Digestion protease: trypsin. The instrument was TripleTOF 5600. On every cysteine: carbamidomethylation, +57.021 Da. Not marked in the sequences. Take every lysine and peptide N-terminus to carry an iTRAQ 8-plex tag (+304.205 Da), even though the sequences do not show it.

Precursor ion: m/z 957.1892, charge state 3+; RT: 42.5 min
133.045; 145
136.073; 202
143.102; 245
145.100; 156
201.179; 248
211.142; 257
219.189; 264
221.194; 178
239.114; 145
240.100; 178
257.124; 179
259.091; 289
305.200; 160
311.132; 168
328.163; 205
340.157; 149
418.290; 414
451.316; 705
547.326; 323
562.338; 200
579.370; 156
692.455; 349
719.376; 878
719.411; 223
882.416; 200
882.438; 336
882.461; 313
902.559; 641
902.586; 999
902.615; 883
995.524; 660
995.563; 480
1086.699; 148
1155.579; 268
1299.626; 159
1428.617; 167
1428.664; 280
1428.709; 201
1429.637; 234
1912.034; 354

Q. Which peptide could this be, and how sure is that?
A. {"IEGDYLCSGEVQQAIPILQK": "99%"}

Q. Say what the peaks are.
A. 902.586 -> y5+, 719.376 -> b4+, 451.316 -> y1+, 995.524 -> b6+, 418.290 -> b1+, 692.455 -> y3+, 547.326 -> b2+, 882.461 -> b5+, 1428.664 -> b10+, 1155.579 -> b7+, 211.142 -> internal-IP, 136.073 -> Y immonium, 562.338 -> y2-NH3+, 257.124 -> internal-QQ, 1299.626 -> b9+, 579.370 -> y2+, 1086.699 -> y7+

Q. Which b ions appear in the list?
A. b1, b2, b4, b5, b6, b7, b9 and b10.

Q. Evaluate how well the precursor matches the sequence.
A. Theoretical m/z = 957.1912, thus error = -2.0 ppm.

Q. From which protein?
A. Uncharacterized protein (Ahy_B06g085880, A0A444YW22), residues 107 to 126 (other genes whose proteins hold it: 1).